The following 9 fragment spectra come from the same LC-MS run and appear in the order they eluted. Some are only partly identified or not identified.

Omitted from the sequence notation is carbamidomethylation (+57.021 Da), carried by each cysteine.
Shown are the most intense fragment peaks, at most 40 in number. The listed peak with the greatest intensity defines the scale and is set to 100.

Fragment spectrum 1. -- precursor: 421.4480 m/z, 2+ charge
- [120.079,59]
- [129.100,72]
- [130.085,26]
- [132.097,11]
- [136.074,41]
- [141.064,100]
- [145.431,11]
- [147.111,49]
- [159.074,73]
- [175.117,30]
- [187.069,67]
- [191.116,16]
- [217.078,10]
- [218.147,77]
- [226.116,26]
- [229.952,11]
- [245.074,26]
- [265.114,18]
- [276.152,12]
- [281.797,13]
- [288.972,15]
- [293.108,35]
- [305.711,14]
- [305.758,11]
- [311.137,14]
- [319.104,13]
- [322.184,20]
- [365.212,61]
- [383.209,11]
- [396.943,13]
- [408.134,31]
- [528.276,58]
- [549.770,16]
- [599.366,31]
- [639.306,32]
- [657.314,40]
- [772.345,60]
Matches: no peptide assigned

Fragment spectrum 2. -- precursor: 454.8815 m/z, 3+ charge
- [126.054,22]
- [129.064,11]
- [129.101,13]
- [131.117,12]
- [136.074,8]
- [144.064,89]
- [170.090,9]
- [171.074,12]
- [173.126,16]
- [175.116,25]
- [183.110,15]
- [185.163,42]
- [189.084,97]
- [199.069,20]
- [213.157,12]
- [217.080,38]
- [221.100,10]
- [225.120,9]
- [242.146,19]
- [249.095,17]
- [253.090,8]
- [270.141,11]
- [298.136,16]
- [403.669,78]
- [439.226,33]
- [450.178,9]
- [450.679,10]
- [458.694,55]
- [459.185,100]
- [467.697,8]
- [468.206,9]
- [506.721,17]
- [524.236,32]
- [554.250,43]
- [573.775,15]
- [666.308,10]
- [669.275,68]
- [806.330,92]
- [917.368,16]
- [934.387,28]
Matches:
* DTVIQHDDTYR, confident
Fragment ions: 136.074 [Y immonium], 175.116 [y1], 185.163 [int(VI-CO)], 189.084 [a2], 199.069 [b2-H2O], 213.157 [int(VI)], 217.080 [b2], 242.146 [int(IQ)], 253.090 [int(HD)], 298.136 [b3-H2O], 403.669 [y6^2], 439.226 [y3], 458.694 [y7-H2O^2], 459.185 [y7-NH3^2], 467.697 [y7^2], 524.236 [y8^2], 554.250 [y4], 573.775 [y9^2], 669.275 [y5], 806.330 [y6], 917.368 [y7-NH3], 934.387 [y7]

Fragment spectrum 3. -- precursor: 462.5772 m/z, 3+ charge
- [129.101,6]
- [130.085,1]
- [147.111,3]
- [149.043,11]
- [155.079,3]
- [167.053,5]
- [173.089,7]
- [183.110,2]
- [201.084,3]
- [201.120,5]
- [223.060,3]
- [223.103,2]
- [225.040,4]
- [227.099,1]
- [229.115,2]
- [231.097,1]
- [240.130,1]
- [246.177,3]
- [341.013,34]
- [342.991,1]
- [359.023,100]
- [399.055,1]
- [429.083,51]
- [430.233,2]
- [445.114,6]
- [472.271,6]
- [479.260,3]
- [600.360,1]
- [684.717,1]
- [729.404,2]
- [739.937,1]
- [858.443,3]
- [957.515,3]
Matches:
* AEEVVEEKPEVK, probable
Fragment ions: 129.101 [y1-H2O], 130.085 [y1-NH3], 147.111 [y1], 173.089 [a2], 201.084 [b2], 246.177 [y2], 472.271 [y4], 479.260 [y8^2], 600.360 [y5], 729.404 [y6], 858.443 [y7], 957.515 [y8]

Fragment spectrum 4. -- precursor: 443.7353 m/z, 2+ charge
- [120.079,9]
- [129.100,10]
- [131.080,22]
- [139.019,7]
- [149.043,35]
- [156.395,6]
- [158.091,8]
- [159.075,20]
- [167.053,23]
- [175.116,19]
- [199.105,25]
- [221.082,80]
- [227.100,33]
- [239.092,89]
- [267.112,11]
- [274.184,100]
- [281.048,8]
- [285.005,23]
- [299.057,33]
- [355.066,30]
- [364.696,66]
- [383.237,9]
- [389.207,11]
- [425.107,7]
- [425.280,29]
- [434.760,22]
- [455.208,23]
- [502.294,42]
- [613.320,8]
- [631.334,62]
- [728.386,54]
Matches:
* GTPELDVR, confident
Fragment ions: 131.080 [a2], 158.091 [y1-NH3], 159.075 [b2], 175.116 [y1], 199.105 [int(TP)], 227.100 [int(PE)], 274.184 [y2], 364.696 [y6^2], 389.207 [y3], 455.208 [int(PELD)], 502.294 [y4], 613.320 [y5-H2O], 631.334 [y5], 728.386 [y6]

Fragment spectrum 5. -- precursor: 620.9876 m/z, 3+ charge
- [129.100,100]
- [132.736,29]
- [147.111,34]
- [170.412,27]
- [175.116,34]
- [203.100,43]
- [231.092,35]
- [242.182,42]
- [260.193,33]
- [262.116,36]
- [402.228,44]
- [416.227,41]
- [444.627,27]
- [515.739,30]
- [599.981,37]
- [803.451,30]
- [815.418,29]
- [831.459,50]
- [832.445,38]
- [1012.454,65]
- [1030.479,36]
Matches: not identified

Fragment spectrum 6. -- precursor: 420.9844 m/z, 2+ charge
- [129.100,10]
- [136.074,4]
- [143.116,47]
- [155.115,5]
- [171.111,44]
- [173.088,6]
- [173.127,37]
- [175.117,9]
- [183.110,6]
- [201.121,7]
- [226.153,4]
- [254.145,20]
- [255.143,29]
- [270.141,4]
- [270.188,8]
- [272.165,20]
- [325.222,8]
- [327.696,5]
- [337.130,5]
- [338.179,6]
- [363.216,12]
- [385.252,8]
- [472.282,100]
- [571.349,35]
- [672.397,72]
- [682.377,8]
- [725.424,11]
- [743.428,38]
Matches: none found

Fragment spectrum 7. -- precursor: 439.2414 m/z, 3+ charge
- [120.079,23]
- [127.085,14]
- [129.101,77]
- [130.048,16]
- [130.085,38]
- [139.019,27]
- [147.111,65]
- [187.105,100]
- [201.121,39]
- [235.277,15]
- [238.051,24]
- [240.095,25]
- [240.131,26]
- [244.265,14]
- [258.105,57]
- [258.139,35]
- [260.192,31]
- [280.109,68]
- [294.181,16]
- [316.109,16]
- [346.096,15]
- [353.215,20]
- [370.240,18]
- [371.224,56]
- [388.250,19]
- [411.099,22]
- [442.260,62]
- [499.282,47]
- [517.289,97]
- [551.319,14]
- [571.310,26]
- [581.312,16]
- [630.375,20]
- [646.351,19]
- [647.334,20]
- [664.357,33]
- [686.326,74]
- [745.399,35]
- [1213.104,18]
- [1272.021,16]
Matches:
* KELAEDIEQLK, confident
Fragment ions: 129.101 [y1-H2O], 130.085 [y1-NH3], 147.111 [y1], 240.095 [int(EQ-H2O)], 240.131 [b2-H2O], 258.105 [int(EQ)], 258.139 [b2], 260.192 [y2], 316.109 [int(AED)], 353.215 [b3-H2O], 370.240 [y3-H2O], 371.224 [b3], 388.250 [y3], 442.260 [b4], 499.282 [y4-H2O], 517.289 [y4], 630.375 [y5], 686.326 [b6], 745.399 [y6]

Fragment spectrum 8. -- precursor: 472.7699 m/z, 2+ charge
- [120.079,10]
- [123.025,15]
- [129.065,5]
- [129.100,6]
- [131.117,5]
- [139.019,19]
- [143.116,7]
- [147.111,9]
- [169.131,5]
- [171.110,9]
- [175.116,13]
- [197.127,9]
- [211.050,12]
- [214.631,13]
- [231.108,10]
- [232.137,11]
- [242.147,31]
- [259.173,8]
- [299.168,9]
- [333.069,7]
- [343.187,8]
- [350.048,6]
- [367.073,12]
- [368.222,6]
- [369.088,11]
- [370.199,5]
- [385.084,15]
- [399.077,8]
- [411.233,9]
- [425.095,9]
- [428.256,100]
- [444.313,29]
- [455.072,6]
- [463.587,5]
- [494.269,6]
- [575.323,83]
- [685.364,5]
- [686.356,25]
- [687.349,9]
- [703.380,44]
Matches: unidentified

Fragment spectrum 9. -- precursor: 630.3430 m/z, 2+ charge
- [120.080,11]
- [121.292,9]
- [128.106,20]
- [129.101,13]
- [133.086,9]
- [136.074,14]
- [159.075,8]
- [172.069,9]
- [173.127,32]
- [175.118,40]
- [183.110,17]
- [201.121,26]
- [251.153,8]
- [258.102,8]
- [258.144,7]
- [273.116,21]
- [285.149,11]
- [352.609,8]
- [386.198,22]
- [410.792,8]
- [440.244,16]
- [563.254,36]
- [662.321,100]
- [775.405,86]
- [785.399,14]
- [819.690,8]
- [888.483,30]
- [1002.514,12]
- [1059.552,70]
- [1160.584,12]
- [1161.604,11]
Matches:
* VTGNLIVCIDR, confident
Fragment ions: 159.075 [int(TG)], 172.069 [int(GN)], 173.127 [a2], 175.118 [y1], 183.110 [b2-H2O], 201.121 [b2], 258.144 [b3], 273.116 [y2-NH3], 386.198 [y3-NH3], 563.254 [y4], 662.321 [y5], 775.405 [y6], 888.483 [y7], 1059.552 [y9], 1160.584 [y10]

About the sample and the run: The sample: organism: Nicotiana benthamiana. Peptides were generated by digestion with trypsin. Which instrument and fragmentation? Orbitrap Exploris 480 and HCD.